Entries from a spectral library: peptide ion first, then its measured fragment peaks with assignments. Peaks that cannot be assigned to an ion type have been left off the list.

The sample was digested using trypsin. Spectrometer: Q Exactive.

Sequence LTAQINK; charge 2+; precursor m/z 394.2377
<peaks>
101.071; 13.99 "immonium Q"
129.102; 38.26 "y_1-H2O"
130.086; 9.34 "y_1-NH3"
145.096; 5.63 "internal TA-CO"
147.112; 17.37 "y_1"
155.081; 5.22 "internal TA-H2O"
173.091; 7.19 "internal TA"
187.143; 73.83 "a_2"
197.128; 17.29 "b_2-H2O"
200.102; 34.25 "internal AQ"
215.139; 31.81 "b_2"
244.129; 3.77 "y_2-NH3"
261.156; 13.42 "y_2"
301.152; 3.27 "internal TAQ"
357.213; 3.51 "y_3-NH3"
374.239; 29.15 "y_3"
414.233; 9.34 "b_4"
427.227; 3.01 "internal AQIN"
484.285; 4.09 "y_4-H2O"
485.270; 11.01 "y_4-NH3"
502.297; 13.15 "y_4"
556.308; 3.03 "y_5-NH3"
573.334; 100.00 "y_5"
674.383; 42.24 "y_6"
</peaks>
Confidence: 0.99